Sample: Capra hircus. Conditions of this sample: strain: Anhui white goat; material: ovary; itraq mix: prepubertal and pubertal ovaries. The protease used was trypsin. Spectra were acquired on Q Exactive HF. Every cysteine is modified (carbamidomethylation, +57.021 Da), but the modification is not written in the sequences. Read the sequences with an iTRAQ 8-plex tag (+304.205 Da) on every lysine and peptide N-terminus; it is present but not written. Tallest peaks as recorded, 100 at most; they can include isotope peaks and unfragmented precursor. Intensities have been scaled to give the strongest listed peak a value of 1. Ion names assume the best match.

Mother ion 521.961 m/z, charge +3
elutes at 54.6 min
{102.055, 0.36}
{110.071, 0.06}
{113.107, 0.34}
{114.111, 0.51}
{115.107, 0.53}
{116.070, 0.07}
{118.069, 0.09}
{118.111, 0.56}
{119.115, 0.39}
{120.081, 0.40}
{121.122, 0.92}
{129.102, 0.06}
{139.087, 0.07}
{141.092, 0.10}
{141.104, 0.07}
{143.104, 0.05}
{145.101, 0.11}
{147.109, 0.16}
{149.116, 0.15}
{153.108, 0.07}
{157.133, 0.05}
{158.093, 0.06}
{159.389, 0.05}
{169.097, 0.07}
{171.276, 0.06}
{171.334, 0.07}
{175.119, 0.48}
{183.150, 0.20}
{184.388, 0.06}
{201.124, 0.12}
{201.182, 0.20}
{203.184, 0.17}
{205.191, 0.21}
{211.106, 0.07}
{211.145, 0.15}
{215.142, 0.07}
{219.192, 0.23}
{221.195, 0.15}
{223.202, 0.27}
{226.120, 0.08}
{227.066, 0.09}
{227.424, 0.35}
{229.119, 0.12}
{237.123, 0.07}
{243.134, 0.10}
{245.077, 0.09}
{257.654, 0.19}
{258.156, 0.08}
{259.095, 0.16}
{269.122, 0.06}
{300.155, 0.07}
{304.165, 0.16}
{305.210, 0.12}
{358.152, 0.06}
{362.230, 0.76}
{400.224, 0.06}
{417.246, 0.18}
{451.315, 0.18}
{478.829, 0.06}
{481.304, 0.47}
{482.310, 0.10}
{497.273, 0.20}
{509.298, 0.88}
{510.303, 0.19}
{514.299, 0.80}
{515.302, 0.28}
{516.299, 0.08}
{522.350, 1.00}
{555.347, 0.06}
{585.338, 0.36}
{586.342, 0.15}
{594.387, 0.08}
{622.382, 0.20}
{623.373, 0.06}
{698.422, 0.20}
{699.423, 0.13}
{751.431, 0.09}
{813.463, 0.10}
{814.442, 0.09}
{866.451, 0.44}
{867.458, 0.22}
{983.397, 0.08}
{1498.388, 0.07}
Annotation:
  175.12 y(1) +R
  304.17 y(2) +E
  417.25 y(3) +L
  514.30 y(4) +P
  257.65 y(4)^2+
  585.34 y(5) +A
  698.42 y(6) +L
  813.46 y(7) +D
  362.23 b(1) +G
  509.30 b(2) +F
  622.38 b(3) +L
  751.43 b(4) +E
  866.45 b(5) +D
  158.09 y(1)-17
  400.22 y(3)-17
  497.27 y(4)-17
  481.30 a(2)
  594.39 a(3)
  169.10 AP internal
  183.15 PL-28 internal
  201.12 DL-28 internal
  211.15 PL internal
  227.07 ED-18 internal
  229.12 DL internal
  243.13 LE internal
  245.08 ED internal
  300.16 DLA internal
  102.06 immonium E
  113.11 tag reporter
  114.11 tag reporter
  115.11 tag reporter
  118.11 tag reporter
  119.12 tag reporter
  121.12 tag reporter
  258.16 y(4)^2+ isotope
  482.31 a(2) isotope
  510.30 b(2) isotope
  515.30 y(4) isotope
  586.34 y(5) isotope
  699.42 y(6) isotope
  867.46 b(5) isotope
Leading candidate: GFLEDLAPLER - 99%
PTMs: only the fixed ones
Share of listed intensity explained: 67%
Cleavages seen: 10 of 10